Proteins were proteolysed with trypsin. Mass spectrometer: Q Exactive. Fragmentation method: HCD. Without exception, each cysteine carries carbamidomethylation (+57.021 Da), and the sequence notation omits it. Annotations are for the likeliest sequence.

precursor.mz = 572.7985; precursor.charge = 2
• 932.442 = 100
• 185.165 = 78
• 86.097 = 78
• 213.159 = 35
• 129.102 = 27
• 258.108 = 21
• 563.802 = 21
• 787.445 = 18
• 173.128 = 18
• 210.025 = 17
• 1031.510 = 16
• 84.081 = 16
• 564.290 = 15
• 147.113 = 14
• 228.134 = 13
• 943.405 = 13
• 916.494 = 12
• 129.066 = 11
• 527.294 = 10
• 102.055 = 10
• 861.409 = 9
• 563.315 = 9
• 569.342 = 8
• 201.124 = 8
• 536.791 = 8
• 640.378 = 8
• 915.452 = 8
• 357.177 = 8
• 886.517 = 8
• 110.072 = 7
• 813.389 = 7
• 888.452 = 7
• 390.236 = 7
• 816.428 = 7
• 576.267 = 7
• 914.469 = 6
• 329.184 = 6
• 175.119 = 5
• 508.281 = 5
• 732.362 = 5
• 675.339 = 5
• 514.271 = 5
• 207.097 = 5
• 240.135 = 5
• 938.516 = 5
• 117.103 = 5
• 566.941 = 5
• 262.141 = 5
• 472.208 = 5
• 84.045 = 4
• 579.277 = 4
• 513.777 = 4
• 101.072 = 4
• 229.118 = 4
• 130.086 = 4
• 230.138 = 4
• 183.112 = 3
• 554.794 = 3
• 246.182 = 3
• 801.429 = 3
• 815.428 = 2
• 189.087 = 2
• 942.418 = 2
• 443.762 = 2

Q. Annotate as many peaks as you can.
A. 207.10 y2, 576.27 y6, 732.36 y7, 861.41 y8, 932.44 y9, 1031.51 y10, 213.16 b2, 569.34 b5, 102.06 y1-H2O, 189.09 y2-H2O, 185.17 a2, 563.80 parent-H2O 2+, 564.29 parent-NH3 2+, 84.05 immonium E-H2O, 86.10 immonium L/I

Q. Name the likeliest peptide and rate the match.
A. IVAERPGTNST
Est. probability: 99%

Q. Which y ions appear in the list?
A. y2, y6, y7, y8, y9 and y10.

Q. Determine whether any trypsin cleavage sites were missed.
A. None were missed.